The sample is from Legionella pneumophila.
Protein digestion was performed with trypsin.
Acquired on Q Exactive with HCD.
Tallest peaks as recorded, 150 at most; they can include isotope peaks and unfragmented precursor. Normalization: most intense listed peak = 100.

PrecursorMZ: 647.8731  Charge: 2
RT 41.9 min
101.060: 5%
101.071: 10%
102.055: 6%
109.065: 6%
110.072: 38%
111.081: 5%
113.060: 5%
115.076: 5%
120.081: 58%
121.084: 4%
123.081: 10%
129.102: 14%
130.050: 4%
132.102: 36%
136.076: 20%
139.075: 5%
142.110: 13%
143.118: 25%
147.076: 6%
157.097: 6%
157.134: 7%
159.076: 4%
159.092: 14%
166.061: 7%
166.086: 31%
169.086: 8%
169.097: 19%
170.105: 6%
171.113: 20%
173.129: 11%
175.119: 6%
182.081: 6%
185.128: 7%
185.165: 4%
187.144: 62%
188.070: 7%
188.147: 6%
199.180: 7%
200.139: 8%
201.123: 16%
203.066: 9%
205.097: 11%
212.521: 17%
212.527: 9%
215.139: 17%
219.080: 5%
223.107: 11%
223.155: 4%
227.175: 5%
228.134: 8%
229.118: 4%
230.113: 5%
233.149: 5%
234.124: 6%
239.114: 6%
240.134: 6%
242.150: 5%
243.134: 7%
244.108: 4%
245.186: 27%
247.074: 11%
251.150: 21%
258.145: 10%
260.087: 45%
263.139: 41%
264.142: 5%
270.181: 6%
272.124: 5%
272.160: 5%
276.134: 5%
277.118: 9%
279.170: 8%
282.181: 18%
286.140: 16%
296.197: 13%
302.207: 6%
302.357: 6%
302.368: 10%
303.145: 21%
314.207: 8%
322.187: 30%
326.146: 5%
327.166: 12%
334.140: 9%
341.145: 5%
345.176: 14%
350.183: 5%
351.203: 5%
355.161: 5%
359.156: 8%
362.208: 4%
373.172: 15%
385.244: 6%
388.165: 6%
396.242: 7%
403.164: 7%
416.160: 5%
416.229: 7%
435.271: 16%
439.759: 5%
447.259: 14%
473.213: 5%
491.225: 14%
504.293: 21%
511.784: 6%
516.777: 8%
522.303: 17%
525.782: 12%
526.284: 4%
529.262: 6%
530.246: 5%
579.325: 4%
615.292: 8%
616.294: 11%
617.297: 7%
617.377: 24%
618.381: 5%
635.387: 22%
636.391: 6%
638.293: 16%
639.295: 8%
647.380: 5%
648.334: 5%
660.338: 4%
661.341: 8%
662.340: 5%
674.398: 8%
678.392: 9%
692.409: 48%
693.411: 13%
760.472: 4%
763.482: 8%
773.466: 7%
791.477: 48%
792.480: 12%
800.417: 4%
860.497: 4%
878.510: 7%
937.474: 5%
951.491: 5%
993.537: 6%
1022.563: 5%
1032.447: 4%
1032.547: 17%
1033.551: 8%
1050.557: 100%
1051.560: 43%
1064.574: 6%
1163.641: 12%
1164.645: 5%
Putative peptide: IHALSIGVSDGLL
Reliability: confident, 99%
Formula: C58H99N15O18 | Theoretical neutral mass: 1293.7293 Da | Precursor error: +1.8 ppm | Share of listed intensity explained: 45% | Bond coverage: 11 of 12 | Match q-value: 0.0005 | Protein: Adenosine monophosphate-protein hydrolase SidD (sidD, Q5ZSQ2) | Location: 346-358 | Neutral mass: 1293.732 Da | Residues the ladder does not order: I1-H2
Annotation: 132.102 y1, 245.186 y2, 302.207 y3, 251.150 b2, 322.187 b3, 435.271 b4, 522.303 b5, 635.387 b6, 692.409 b7, 791.477 b8, 396.242 b8^2+, 878.510 b9, 439.759 b9^2+, 993.537 b10, 1050.557 b11, 525.782 b11^2+, 1163.641 b12, 227.175 y2-H2O, 504.293 b5-H2O, 617.377 b6-H2O, 674.398 b7-H2O, 773.466 b8-H2O, 860.497 b9-H2O, 1032.547 b11-H2O, 516.777 b11-H2O^2+, 223.155 a2, 763.482 a8, 1022.563 a11, 240.134 internal SIG-H2O, 258.145 internal SIG, 260.087 internal SDG, 270.181 internal IGV, 272.160 internal ALS, 286.140 internal DGL, 296.197 internal LSI-H2O, 314.207 internal LSI, 359.156 internal GVSD, 373.172 internal SDGL, 385.244 internal ALSI, 110.072 imm H, 526.284 b11^2+ M+1, 618.381 b6-H2O M+1, 636.391 b6 M+1, 693.411 b7 M+1, 792.480 b8 M+1, 1033.551 b11-H2O M+1, 1051.560 b11 M+1, 1164.645 b12 M+1